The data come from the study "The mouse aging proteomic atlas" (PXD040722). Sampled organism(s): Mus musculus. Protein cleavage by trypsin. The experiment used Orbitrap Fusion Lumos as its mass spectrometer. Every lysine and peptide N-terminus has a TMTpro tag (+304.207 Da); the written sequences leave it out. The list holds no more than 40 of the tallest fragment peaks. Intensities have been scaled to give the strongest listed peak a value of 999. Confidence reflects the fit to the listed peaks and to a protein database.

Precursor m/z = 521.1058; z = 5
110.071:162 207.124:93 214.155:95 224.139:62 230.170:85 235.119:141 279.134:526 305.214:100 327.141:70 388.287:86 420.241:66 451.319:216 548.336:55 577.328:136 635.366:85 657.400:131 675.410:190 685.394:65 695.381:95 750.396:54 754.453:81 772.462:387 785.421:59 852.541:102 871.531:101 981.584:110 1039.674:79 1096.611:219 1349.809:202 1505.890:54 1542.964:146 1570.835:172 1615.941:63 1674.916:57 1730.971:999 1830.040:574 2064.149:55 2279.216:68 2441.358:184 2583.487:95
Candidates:
1) DKEDSKDVPHSK (very strong, 99%)
Modified residues: only the fixed ones | Chemical formula: C89[13C]28H193N21[15N]8O35 | Calculated monoisotopic mass: 2600.4916 Da | Explained intensity: 64% | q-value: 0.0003 | From protein: Triadin (Trdn, E9Q9K5) | Taxon: Mus musculus | Neutral mass: 2600.493 Da
Fragment ions:
immonium H 110.07
int PH-CO 207.12
int PH 235.12
cleaved tag 305.21
b1+ 420.24
y1+ 451.32
int KD 548.34
int DSK 635.37
y3-H2O+ 657.40
y3+ 675.41
int DSKD 750.40
y4-H2O+ 754.45
y4+ 772.46
b2+ 852.54
y5+ 871.53
b3+ 981.58
b4+ 1096.61
y8+ 1505.89
b6+ 1615.94
b7+ 1730.97
b8+ 1830.04
b10+ 2064.15